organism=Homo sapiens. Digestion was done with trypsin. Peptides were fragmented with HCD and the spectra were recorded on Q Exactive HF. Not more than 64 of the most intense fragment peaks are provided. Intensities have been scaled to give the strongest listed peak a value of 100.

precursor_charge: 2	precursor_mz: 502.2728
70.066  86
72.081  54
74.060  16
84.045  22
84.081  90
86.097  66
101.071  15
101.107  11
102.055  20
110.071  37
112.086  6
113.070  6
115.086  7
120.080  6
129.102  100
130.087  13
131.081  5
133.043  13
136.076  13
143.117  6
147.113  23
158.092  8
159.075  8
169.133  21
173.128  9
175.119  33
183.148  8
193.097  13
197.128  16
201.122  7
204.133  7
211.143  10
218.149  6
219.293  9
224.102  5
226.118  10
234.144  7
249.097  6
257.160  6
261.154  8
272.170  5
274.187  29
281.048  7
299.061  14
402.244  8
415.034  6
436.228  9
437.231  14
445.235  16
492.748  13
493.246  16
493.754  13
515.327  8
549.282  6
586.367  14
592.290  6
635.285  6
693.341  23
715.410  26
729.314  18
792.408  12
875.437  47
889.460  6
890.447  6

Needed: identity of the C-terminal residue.
Arginine, symbol R.

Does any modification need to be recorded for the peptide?
Yes, this peptide carries carbamidomethylation on C2.

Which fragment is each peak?
175.119 is y1 +R, 402.244 is y4 +AVG, 515.327 is y5 +L, 586.367 is y6 +A, 715.410 is y7 +E, 875.437 is y8 +C(cam), 158.092 is y1-NH3, 101.107 is a1, 493.754 is prec-NH3^2, 72.081 is imm(V), 84.045 is imm(E-H2O), 84.081 is imm(K-NH3), 86.097 is imm(L/I), 102.055 is imm(E), 112.086 is imm(R-NH3), 133.043 is imm(C(cam))

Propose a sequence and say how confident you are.
KC(cam)EALAVGR (very high)

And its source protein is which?
Ankyrin-2 (ANK2, Q01484), residues 1665 to 1673.

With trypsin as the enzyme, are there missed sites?
n = 1; after K1.

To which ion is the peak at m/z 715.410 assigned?
m/z 715.410 corresponds to y7, i.e. the last 7 residues (EALAVGR), charge 1+.